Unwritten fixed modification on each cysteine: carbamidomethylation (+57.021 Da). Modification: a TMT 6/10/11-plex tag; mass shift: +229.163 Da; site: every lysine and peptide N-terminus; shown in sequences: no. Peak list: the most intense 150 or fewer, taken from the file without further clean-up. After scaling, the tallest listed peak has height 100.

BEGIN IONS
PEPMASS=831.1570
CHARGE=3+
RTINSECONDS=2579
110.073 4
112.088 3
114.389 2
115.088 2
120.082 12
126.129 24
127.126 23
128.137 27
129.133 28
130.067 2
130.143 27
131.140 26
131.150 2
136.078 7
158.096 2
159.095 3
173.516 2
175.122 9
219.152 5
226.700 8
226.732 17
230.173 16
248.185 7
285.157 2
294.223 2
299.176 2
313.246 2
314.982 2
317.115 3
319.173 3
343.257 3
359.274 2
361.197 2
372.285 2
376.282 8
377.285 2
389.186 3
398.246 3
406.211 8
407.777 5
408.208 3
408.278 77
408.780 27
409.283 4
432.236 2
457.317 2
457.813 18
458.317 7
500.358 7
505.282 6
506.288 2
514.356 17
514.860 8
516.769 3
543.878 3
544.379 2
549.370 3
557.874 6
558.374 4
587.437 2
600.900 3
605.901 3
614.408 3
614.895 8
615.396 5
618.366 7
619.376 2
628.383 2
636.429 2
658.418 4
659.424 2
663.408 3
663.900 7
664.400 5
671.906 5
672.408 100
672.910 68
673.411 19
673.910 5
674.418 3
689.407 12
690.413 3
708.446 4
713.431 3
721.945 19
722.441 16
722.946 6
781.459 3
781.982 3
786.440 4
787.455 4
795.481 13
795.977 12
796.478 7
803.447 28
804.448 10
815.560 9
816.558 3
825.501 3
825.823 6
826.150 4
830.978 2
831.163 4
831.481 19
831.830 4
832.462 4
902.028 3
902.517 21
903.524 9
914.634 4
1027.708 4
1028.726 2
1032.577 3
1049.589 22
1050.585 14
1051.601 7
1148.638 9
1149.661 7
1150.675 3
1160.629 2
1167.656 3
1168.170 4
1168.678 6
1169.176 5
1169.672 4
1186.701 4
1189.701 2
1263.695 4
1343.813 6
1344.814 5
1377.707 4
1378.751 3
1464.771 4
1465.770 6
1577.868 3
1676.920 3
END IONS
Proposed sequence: KLDVLSNDVFVNALVSSGR
Probability correct: 0.99
Lower-ranked matches: n/a
Monoisotopic mass: 2490.4212 Da
Bonds covered: 16 of 18
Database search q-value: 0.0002
Precursor neutral mass: 2490.449 Da
Order not fixed by the main ion series: L2-D3, S17-G18
Fragment assignments:
b8^2: 672.408
b3^2: 408.278
b8^2 iso1: 672.910
y8: 803.447
tag reporter: 129.133
tag reporter: 130.143
b3^2 iso1: 408.780
tag reporter: 128.137
tag reporter: 131.140
tag reporter: 126.129
tag reporter: 127.126
y10: 1049.589
y9: 902.517
b8^2 iso2: 673.411
b9^2: 721.945
b4^2: 457.813
b5^2: 514.356
b9^2 iso1: 722.441
intact tag: 230.173
y10 iso1: 1050.585
b10^2: 795.481
y7: 689.407
b10^2 iso1: 795.977
imm. F: 120.082
y8 iso1: 804.448
b3: 815.560
y9 iso1: 903.524
y1: 175.122
b5^2 iso1: 514.860
b7^2: 614.895
y4: 406.211
b4^2 iso1: 458.317
y6: 618.366
b8-NH3^2: 663.900
b10^2 iso2: 796.478
y10 iso2: 1051.601
b9^2 iso2: 722.946
y5: 505.282
b8: 1343.813
b6^2: 557.874
y14 iso1: 1465.770
b8-NH3^2 iso1: 664.400
b7^2 iso1: 615.396
b8 iso1: 1344.814
b8^2 iso3: 673.910
b4: 914.634
b5: 1027.708
parent^3: 831.163
b3^2 iso2: 409.283
b6^2 iso1: 558.374
y12: 1263.695
y14: 1464.771
y4-NH3: 389.186
y10-NH3: 1032.577
b9-NH3^2: 713.431
y16: 1676.920
b12^2: 902.028
int(VNAL): 398.246
int(SND): 317.115
b8-H2O^2: 663.408
y7 iso1: 690.413
y15: 1577.868
y3: 319.173
imm. R-NH3: 112.088
b3 iso1: 816.558
y6 iso1: 619.376
b1^2: 294.223
b1: 587.437
int(FVNA): 432.236
int(VNA): 285.157
int(NAL): 299.176
b5 iso1: 1028.726
tag reporter: 131.150
y5 iso1: 506.288
y1-NH3: 158.096
int(FVN): 361.197

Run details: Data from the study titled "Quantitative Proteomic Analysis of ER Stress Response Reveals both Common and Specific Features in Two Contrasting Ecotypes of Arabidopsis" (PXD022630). The material is from Arabidopsis thaliana. Protease: trypsin. The instrument in this experiment was Q Exactive; ions were fragmented by HCD.